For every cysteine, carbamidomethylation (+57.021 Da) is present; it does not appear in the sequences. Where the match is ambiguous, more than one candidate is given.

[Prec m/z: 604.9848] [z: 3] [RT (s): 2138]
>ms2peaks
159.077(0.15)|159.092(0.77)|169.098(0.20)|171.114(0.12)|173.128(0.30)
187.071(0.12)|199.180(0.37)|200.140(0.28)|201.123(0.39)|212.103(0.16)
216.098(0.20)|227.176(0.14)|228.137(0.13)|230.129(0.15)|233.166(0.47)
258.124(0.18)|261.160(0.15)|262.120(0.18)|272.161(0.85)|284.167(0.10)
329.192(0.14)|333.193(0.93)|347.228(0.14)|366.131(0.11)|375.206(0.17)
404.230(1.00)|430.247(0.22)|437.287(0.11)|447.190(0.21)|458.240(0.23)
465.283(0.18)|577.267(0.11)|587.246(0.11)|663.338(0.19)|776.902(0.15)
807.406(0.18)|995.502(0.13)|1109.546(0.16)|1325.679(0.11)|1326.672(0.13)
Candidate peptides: {"IFNLFDDDKTGSISLK": "90%"}
Mods: none
Formula: C82H129N19O27
Calculated mass: 1811.9305 Da
Share of listed intensity explained: 15%
Bonds covered: 4 of 15
Neutral mass: 1811.933 Da
Residues whose order the peaks leave open: I1-F2, F5-I13, S14-K16
Fragment annotation: {"y3 +SLK": 347.228, "y12": 1325.679, "y12(2+)": 663.338, "y14(2+) +NL": 776.902, "b2 +IF": 261.160, "b3 +N": 375.206, "a2": 233.166, "y12+i": 1326.672}

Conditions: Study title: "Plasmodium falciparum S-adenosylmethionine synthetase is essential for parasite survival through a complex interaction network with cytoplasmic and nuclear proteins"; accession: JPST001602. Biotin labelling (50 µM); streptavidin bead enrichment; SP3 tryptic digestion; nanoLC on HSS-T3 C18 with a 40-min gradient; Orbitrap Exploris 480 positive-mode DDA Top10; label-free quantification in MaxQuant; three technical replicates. Conditions of this sample: organism: Plasmodium falciparum; strain: NF54; extract: streptavidin pull-down of biotinylated proteins; method: nanoLC-MS/MS Orbitrap Exploris 480 DDA positive mode. The digestion used trypsin. Fragmentation by HCD.